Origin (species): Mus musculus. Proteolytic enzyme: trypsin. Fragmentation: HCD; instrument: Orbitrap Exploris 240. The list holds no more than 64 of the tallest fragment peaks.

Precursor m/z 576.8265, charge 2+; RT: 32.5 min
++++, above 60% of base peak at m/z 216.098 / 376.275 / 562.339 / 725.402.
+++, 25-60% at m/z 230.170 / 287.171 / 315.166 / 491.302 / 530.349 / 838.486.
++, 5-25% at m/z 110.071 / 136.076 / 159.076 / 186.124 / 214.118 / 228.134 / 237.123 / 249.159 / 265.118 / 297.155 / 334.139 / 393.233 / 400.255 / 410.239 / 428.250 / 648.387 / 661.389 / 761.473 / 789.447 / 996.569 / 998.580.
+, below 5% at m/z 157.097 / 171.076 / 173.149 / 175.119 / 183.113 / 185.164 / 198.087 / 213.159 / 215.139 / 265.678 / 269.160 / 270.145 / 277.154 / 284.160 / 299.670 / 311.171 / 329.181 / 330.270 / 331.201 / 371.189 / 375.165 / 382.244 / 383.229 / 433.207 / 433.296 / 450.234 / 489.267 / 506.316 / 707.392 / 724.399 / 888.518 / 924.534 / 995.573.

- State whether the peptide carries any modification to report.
  Yes, as follows: a TMT 6/10/11-plex tag on K9.

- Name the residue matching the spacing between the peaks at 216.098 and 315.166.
  The gap is 99.068, which matches valine (V), residue mass 99.068.

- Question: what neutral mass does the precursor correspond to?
  Subtract 1.00728 from the m/z and multiply the result by 2: 1151.638 Da.

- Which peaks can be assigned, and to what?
  * 376.275 = y1
* 491.302 = y2
* 562.339 = y3
* 725.402 = y4
* 838.486 = y5
* 159.076 = b2
* 216.098 = b3
* 315.166 = b4
* 428.250 = b5
* 707.392 = y4-H2O
* 198.087 = b3-H2O
* 297.155 = b4-H2O
* 410.239 = b5-H2O
* 287.171 = a4
* 400.255 = a5
* 157.097 = GV internal
* 185.164 = VL-CO internal
* 213.159 = VL internal
* 214.118 = GGV internal
* 249.159 = LY-CO internal
* 277.154 = LY internal
* 136.076 = imm Y
* 230.170 = tag ion

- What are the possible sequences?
  TGGVLYADK(tmt) [99%]

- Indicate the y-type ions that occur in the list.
  y1, y2, y3, y4 and y5.

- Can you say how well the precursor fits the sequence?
  The error is -0.4 ppm, given a calculated m/z of 576.8267.